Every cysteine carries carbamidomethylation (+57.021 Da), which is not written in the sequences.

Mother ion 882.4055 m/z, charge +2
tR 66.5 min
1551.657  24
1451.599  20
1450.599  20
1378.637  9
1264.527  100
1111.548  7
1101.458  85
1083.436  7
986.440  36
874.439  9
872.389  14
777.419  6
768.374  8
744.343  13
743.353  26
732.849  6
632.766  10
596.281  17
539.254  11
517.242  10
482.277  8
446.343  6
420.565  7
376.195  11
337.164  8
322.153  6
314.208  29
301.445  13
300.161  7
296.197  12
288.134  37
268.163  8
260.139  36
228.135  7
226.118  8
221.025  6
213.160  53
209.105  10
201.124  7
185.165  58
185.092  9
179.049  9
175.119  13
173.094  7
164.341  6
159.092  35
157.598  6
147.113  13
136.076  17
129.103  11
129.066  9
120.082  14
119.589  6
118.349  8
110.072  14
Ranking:
- LVTWYDNEFGYSNR | 99%
Formula: C81H110N20O25 | Monoisotopic mass: 1762.7951 Da | Matched intensity: 73% | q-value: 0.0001 | Species: Danio rerio | Observed mass: 1762.796 Da | Order not shown by the fragments: L1-V2, S12-N13
Assignments: 1264.53 y10, 1101.46 y9, 185.17 a2, 213.16 b2, 288.13 int(TW), 986.44 y8, 260.14 int(TW-CO), 159.09 imm. W, 314.21 b3, 743.35 y6, 1551.66 y12, 1451.60 y11 M+1, 1450.60 y11, 136.08 imm. Y, 596.28 y5, 120.08 imm. F, 872.39 y7, 175.12 y1, 296.20 b3-H2O, 539.25 y4, 376.20 y3, 632.77 y10++, 482.28 b4-H2O, 201.12 int(VT)

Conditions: The sample was taken from Danio rerio. Recorded for this sample: material: gastrointestinal tract. The protease here was trypsin. The fragmentation method was HCD, and the measurements were made on Q Exactive HF.